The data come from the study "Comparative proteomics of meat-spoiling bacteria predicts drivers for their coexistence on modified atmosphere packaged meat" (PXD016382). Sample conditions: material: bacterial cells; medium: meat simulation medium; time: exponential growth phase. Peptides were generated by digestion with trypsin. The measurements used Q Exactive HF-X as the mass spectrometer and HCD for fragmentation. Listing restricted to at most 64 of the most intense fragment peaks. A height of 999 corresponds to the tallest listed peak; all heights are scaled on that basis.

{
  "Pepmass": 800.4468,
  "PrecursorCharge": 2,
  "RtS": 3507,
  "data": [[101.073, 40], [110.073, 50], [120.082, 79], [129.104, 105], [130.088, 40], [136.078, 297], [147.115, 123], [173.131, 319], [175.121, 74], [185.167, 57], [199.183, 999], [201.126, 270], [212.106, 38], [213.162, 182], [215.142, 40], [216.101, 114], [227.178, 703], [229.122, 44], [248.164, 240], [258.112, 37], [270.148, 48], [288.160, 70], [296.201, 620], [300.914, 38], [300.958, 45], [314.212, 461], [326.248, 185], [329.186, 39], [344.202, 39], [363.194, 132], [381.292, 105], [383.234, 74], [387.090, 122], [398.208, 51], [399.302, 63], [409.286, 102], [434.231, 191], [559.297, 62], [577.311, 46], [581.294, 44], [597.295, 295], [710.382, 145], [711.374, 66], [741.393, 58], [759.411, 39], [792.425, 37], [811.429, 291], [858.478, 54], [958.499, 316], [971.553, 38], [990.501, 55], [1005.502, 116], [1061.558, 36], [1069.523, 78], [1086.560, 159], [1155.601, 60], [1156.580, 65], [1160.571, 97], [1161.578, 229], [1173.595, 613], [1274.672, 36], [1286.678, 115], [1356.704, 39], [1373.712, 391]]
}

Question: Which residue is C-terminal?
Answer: Lysine (K)

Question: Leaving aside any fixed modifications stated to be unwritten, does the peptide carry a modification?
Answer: No reportable modification.

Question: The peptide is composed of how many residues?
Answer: 14 residues long.

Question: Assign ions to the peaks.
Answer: a2 = 199.183, b2 = 227.178, b3-H2O = 296.201, y10 = 1173.595, b3 = 314.212, y12 = 1373.712, int(LS-CO) = 173.131, y8 = 958.499, imm(Y) = 136.078, y5 = 597.295, y7 = 811.429, int(LS) = 201.126, y2 = 248.164, y4 = 434.231, y9 = 1086.560, y6 = 710.382, y3 = 363.194, y1 = 147.115, y11 = 1286.678, int(SQ) = 216.101, y1-H2O = 129.104, b4-H2O = 409.286, imm(F) = 120.082, int(SIS) = 288.160, int(SIS-H2O) = 270.148, y1-NH3 = 130.088, imm(Q) = 101.073, int(TL) = 215.142, int(ISQ) = 329.186

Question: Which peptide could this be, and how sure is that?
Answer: ILSISQFTLYADTK, probability 99%

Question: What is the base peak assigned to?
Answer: Ion: a2. m/z: 199.183. Corresponds to the first 2 residues (IL), charge 1+, minus CO.

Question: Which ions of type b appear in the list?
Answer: b2 and b3.